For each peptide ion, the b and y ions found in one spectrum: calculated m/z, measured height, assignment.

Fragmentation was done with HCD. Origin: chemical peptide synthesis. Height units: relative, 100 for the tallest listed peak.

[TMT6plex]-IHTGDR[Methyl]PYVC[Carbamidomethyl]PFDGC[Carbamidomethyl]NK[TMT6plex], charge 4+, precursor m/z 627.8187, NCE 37
pic 240.66 / 3 (b2²⁺)
pic 291.18 / 1 (b3²⁺)
pic 325.68 / 7 (y3²⁺)
pic 343.25 / 22 (b1)
pic 354.19 / 2 (y4²⁺)
pic 376.28 / 47 (y1)
pic 395.22 / 5 (b8³⁺)
pic 428.24 / 11 (b9³⁺)
pic 462.27 / 6 (b6²⁺)
pic 480.31 / 8 (b2)
pic 481.59 / 8 (b10³⁺)
pic 490.32 / 76 (y2)
pic 510.79 / 3 (b7²⁺)
pic 533.76 / 3 (y7²⁺)
pic 592.32 / 26 (b8²⁺)
pic 641.86 / 78 (b9²⁺)
pic 650.35 / 20 (y3)
pic 707.37 / 38 (y4)
pic 721.87 / 100 (b10²⁺)
pic 753.41 / 10 (b5)
pic 770.40 / 7 (b11²⁺)
pic 822.40 / 30 (y5)
pic 843.93 / 7 (b12²⁺)
pic 901.45 / 20 (b13²⁺)
pic 929.96 / 10 (b14²⁺)
pic 969.47 / 2 (y6)
pic 1282.71 / 2 (b9)

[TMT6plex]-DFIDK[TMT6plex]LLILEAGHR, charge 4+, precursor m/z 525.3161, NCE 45
pic 156.59 / 2 (y2²⁺)
pic 175.12 / 26 (y1)
pic 185.10 / 2 (y3²⁺)
pic 220.62 / 1 (y4²⁺)
pic 312.18 / 4 (y2)
pic 345.20 / 15 (b1)
pic 369.20 / 10 (y3)
pic 440.24 / 29 (y4)
pic 492.27 / 26 (b2)
pic 539.32 / 100 (b5²⁺)
pic 569.28 / 27 (y5)
pic 595.86 / 59 (b6²⁺)
pic 605.35 / 9 (b3)
pic 652.40 / 26 (b7²⁺)
pic 682.36 / 23 (y6)
pic 708.95 / 3 (b8²⁺)
pic 720.38 / 37 (b4)
pic 795.45 / 9 (y7)
pic 908.53 / 2 (y8)

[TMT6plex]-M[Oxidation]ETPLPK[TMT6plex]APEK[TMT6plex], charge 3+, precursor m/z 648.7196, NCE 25
pic 376.28 / 12 (y1)
pic 377.21 / 9 (b1)
pic 506.25 / 15 (b2)
pic 564.36 / 100 (y6²⁺)
pic 602.37 / 62 (y3)
pic 607.30 / 20 (b3)
pic 636.38 / 40 (b7²⁺)
pic 669.43 / 53 (y8²⁺)
pic 671.89 / 84 (b8²⁺)
pic 673.41 / 22 (y4)
pic 719.96 / 38 (y9²⁺)
pic 784.48 / 21 (y10²⁺)
pic 784.94 / 31 (b10²⁺)
pic 817.43 / 34 (b5)
pic 1127.72 / 9 (y6)

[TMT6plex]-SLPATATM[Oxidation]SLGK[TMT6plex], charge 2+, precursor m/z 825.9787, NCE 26
pic 317.20 / 33 (b1)
pic 376.28 / 13 (y1)
pic 430.29 / 100 (b2)
pic 433.30 / 21 (y2)
pic 546.38 / 5 (y3)
pic 598.38 / 11 (b4)
pic 611.34 / 10 (y10²⁺)
pic 633.41 / 9 (y4)
pic 699.42 / 8 (b5)
pic 770.46 / 10 (b6)
pic 780.45 / 7 (y5)
pic 871.51 / 5 (b7)
pic 881.50 / 5 (y6)
pic 952.53 / 6 (y7)
pic 1018.54 / 3 (b8)
pic 1053.58 / 3 (y8)
pic 1221.67 / 26 (y10)

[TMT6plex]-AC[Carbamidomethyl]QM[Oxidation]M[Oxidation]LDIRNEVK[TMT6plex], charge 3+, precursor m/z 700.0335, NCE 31
pic 301.21 / 2 (b1)
pic 376.28 / 3 (y1)
pic 475.34 / 5 (y2)
pic 494.31 / 100 (y6²⁺)
pic 589.30 / 2 (b3)
pic 604.39 / 2 (y3)
pic 718.43 / 5 (y4)
pic 1111.48 / 9 (b7)

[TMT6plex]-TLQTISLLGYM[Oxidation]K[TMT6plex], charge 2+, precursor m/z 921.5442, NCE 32
pic 331.22 / 88 (b1)
pic 376.28 / 87 (y1)
pic 523.31 / 23 (y2)
pic 572.36 / 100 (b3)
pic 673.41 / 95 (b4)
pic 686.37 / 11 (y3)
pic 743.40 / 66 (y4)
pic 786.49 / 90 (b5)
pic 856.48 / 41 (y5)
pic 873.52 / 80 (b6)
pic 969.56 / 28 (y6)
pic 986.61 / 71 (b7)
pic 1056.60 / 56 (y7)
pic 1099.69 / 100 (b8)
pic 1156.71 / 42 (b9)
pic 1169.68 / 21 (y8)
pic 1270.73 / 26 (y9)
pic 1319.78 / 30 (b10)
pic 1398.79 / 22 (y10)
pic 1466.81 / 10 (b11)
pic 1511.87 / 13 (y11)

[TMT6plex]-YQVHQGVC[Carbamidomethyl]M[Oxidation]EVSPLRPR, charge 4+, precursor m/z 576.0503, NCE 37
pic 175.12 / 10 (y1)
pic 272.17 / 47 (y2)
pic 319.71 / 11 (y5²⁺)
pic 363.22 / 11 (y6²⁺)
pic 379.21 / 37 (b4²⁺)
pic 393.23 / 12 (b1)
pic 412.76 / 30 (y7²⁺)
pic 420.88 / 2 (y10³⁺)
pic 443.24 / 34 (b5²⁺)
pic 471.75 / 37 (b6²⁺)
pic 477.28 / 9 (y8²⁺)
pic 521.29 / 100 (b2)
pic 550.80 / 5 (y9²⁺)
pic 561.28 / 4 (y14³⁺)
pic 601.30 / 10 (b8²⁺)
pic 620.36 / 94 (b3)
pic 630.81 / 10 (y10²⁺)
pic 638.41 / 13 (y5)
pic 674.82 / 6 (b9²⁺)
pic 680.35 / 4 (y11²⁺)
pic 708.86 / 30 (y12²⁺)
pic 725.44 / 11 (y6)
pic 739.34 / 7 (b10²⁺)
pic 757.42 / 29 (b4)
pic 772.89 / 15 (y13²⁺)
pic 824.51 / 4 (y7)
pic 841.42 / 3 (y14²⁺)
pic 953.55 / 2 (y8)

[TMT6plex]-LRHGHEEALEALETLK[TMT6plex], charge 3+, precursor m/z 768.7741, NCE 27
pic 343.25 / 18 (b1)
pic 376.28 / 100 (y1)
pic 415.75 / 9 (b5²⁺)
pic 480.27 / 12 (b6²⁺)
pic 489.36 / 34 (y2)
pic 499.36 / 5 (b2)
pic 544.79 / 51 (b7²⁺)
pic 580.31 / 55 (b8²⁺)
pic 590.41 / 44 (y3)
pic 636.85 / 38 (b9²⁺)
pic 701.38 / 78 (b10²⁺)
pic 719.45 / 43 (y4)
pic 736.89 / 72 (b11²⁺)
pic 737.91 / 17 (y11²⁺)
pic 793.44 / 17 (b12²⁺)
pic 832.53 / 28 (y5)
pic 857.96 / 18 (b13²⁺)
pic 903.57 / 18 (y6)
pic 1032.61 / 18 (y7)

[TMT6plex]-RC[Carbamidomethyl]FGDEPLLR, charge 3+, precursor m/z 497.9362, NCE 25
pic 175.12 / 42 (y1)
pic 193.64 / 4 (b1²⁺)
pic 249.67 / 13 (y4²⁺)
pic 273.65 / 6 (b2²⁺)
pic 288.20 / 4 (y2)
pic 347.19 / 2 (b3²⁺)
pic 375.70 / 3 (b4²⁺)
pic 386.27 / 1 (b1)
pic 401.29 / 5 (y3)
pic 433.21 / 100 (b5²⁺)
pic 497.73 / 33 (b6²⁺)

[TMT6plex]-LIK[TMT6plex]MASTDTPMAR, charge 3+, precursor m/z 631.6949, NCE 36
pic 175.12 / 32 (y1)
pic 246.16 / 3 (y2)
pic 343.25 / 17 (b1)
pic 407.30 / 15 (b3²⁺)
pic 456.34 / 9 (b2)
pic 472.82 / 12 (b4²⁺)
pic 474.25 / 11 (y4)
pic 508.34 / 17 (b5²⁺)
pic 551.86 / 8 (b6²⁺)
pic 575.30 / 69 (y5)
pic 602.38 / 5 (b7²⁺)
pic 659.89 / 100 (b8²⁺)
pic 690.32 / 2 (y6)
pic 710.42 / 32 (b9²⁺)
pic 719.37 / 13 (y11²⁺)
pic 758.94 / 3 (b10²⁺)
pic 775.92 / 12 (y12²⁺)
pic 791.37 / 3 (y7)
pic 824.46 / 7 (b11²⁺)
pic 859.98 / 6 (b12²⁺)
pic 878.40 / 8 (y8)
pic 949.44 / 8 (y9)
pic 1080.48 / 6 (y10)

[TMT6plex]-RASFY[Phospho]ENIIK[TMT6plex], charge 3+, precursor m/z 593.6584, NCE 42
pic 193.64 / 9 (b1²⁺)
pic 229.16 / 3 (b2²⁺)
pic 272.67 / 14 (b3²⁺)
pic 346.21 / 30 (b4²⁺)
pic 376.28 / 100 (y1)
pic 386.27 / 12 (b1)
pic 457.31 / 4 (b2)
pic 467.72 / 29 (b5²⁺)
pic 489.36 / 89 (y2)
pic 532.24 / 23 (b6²⁺)
pic 544.34 / 5 (b3)
pic 589.27 / 53 (b7²⁺)
pic 602.44 / 13 (y3)
pic 645.81 / 3 (b8²⁺)
pic 691.41 / 6 (b4)
pic 716.49 / 9 (y4)
pic 845.53 / 2 (y5)
pic 934.44 / 2 (b5)
pic 1063.48 / 3 (b6)
pic 1177.52 / 9 (b7)
pic 1290.61 / 1 (b8)

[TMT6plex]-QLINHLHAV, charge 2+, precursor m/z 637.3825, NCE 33
pic 189.12 / 1 (y2)
pic 326.18 / 100 (y3)
pic 358.23 / 5 (b1)
pic 418.25 / 52 (b5²⁺)
pic 439.27 / 5 (y4)
pic 471.31 / 7 (b2)
pic 474.80 / 26 (b6²⁺)
pic 543.32 / 61 (b7²⁺)
pic 576.33 / 2 (y5)
pic 578.84 / 38 (b8²⁺)
pic 584.40 / 9 (b3)
pic 690.37 / 1 (y6)
pic 698.44 / 28 (b4)
pic 835.50 / 43 (b5)
pic 916.54 / 1 (y8)
pic 948.58 / 42 (b6)

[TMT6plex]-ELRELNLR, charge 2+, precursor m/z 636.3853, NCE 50
pic 175.12 / 100 (y1)
pic 288.20 / 13 (y2)
pic 359.21 / 72 (b1)
pic 379.22 / 3 (b4²⁺)
pic 402.25 / 7 (y3)
pic 457.28 / 3 (y7²⁺)
pic 472.30 / 29 (b2)
pic 515.33 / 14 (y4)
pic 628.40 / 5 (b3)
pic 644.37 / 12 (y5)
pic 757.44 / 7 (b4)
pic 870.52 / 2 (b5)
pic 984.57 / 3 (b6)